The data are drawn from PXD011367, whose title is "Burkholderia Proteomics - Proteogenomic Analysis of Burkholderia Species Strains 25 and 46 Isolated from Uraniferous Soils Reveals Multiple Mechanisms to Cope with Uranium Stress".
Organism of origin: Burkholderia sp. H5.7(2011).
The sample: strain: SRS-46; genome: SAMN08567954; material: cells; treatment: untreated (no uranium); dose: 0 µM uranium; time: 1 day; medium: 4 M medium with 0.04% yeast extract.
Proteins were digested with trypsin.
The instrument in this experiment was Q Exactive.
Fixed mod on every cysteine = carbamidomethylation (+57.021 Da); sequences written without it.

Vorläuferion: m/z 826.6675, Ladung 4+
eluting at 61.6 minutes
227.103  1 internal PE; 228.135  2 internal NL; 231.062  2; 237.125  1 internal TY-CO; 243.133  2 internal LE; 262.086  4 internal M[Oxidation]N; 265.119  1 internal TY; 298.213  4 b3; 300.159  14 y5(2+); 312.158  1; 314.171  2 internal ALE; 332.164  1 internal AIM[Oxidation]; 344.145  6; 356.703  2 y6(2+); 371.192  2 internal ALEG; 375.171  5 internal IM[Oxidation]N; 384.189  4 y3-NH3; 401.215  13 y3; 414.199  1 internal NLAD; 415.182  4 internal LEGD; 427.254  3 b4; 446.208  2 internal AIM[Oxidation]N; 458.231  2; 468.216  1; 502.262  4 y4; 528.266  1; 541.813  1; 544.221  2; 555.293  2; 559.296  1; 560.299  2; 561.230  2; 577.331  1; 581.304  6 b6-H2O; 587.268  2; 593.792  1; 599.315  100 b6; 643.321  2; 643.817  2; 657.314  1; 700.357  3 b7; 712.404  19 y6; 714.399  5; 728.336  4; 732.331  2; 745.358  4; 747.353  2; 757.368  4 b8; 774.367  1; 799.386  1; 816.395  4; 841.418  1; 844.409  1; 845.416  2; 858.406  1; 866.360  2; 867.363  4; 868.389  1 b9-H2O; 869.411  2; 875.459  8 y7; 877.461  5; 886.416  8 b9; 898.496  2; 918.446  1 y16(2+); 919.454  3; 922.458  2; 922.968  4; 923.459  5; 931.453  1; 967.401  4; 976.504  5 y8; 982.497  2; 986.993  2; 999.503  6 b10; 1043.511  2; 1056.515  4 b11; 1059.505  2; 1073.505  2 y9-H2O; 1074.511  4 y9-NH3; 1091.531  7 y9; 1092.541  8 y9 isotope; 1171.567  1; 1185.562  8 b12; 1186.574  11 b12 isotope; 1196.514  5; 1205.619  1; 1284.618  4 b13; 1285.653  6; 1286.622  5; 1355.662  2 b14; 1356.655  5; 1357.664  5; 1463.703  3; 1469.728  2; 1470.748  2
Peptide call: LALEGDTGELGEVAIM[Oxidation]NLADALDTYIPTPER
Est. probability: 0.99
PTMs: oxidation on M16; Precursor mass error: +5.5 ppm; Bonds covered: 19 of 30; Measured neutral mass: 3302.641 Da; Residues the ladder does not order: L1-L3, G5-D6, M16-L22, P29-R31